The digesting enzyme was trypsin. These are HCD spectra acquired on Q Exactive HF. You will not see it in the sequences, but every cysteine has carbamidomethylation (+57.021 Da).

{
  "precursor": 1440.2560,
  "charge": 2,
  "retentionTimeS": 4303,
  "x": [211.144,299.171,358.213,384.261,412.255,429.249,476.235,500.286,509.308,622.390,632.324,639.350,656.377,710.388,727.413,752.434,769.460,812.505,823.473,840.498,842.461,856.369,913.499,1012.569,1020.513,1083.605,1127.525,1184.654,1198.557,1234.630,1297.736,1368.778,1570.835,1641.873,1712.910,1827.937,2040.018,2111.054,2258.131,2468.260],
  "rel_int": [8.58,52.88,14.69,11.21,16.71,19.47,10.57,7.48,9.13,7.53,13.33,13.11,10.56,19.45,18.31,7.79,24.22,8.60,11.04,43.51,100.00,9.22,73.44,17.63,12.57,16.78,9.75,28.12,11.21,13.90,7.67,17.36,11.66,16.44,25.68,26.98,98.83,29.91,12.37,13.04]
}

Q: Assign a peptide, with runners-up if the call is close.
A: ALNLPLFAPDN(+0.98)AASN(+0.98)AITAVAPLGVEAEK (0.98)

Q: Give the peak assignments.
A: y8 842.461, y21 2040.018, y9 913.499, b3 299.171, b8 840.498, y22 2111.054, y12 1184.654, y19 1827.937, y18 1712.910, b7 769.460, int PLFA 429.249, y10 1012.569, y14 1368.778, y11 1083.605, b4 412.255, y17 1641.873, int PLF 358.213, y25^2 1234.630, y6 632.324, y25 2468.260, y21^2 1020.513, y23 2258.131, y16 1570.835, a4 384.261, b8-NH3 823.473, y4 476.235, b5 509.308, a8 812.505, int LP 211.144, b7-NH3 752.434, y13 1297.736, b6 622.390